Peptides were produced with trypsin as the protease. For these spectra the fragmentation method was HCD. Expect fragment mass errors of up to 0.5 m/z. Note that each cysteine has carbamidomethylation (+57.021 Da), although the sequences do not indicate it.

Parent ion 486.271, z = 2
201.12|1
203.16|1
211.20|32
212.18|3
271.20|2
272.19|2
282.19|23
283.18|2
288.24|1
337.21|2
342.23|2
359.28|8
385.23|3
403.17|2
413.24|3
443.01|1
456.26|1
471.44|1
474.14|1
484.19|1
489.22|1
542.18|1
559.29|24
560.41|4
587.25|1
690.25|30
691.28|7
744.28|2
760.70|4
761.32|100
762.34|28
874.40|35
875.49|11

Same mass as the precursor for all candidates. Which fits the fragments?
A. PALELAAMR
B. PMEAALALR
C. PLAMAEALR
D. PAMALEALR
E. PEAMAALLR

C; PLAMAEALR. b and y ions matched to peaks: 3 for A, 4 for B, 10 for C, 4 for D and 4 for E.

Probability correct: 99%
Fragment matches: 211.20 -> b2 | 282.19 -> b3 | 342.23 -> y3-NH3 | 359.28 -> y3 | 385.23 -> a4 | 413.24 -> b4 | 559.29 -> y5 | 560.41 -> y5 13C | 690.25 -> y6 | 691.28 -> y6 13C | 761.32 -> y7 | 762.34 -> y7 13C | 874.40 -> y8 | 875.49 -> y8 13C